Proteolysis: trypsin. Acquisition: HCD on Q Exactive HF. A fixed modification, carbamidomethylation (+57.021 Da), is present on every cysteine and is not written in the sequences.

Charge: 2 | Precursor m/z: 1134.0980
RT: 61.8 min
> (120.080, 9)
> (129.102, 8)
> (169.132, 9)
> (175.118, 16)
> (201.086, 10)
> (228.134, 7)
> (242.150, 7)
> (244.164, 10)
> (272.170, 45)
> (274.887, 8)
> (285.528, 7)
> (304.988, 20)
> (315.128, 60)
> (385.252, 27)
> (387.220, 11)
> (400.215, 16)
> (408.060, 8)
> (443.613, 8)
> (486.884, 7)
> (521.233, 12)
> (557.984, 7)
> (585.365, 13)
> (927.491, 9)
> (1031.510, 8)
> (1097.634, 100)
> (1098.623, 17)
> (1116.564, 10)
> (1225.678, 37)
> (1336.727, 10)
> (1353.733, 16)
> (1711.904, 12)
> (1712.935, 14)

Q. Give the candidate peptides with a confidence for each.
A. AENIQSGTLQQPTSQVSLLPR, probability 99%

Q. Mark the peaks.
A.
175.118	y1
201.086	b2
228.134	internal NI
242.150	internal IQ
272.170	y2
315.128	b3
385.252	y3
400.215	internal GTLQ
585.365	y5
1097.634	y10
1225.678	y11
1336.727	y12-NH3
1353.733	y12
1711.904	y16

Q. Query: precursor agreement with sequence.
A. Error in ppm: -4.5 (calculated m/z 1134.1031).

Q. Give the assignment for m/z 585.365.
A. The peak at m/z 585.365 is assigned to y5, which represents the last 5 residues (SLLPR), charge 1+.

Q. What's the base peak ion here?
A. The peak at m/z 1097.634 is y10: the last 10 residues (PTSQVSLLPR), charge 1+.

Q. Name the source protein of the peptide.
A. Kelch-like protein 11 (Klhl11, Q8CE33), residues 334 to 354.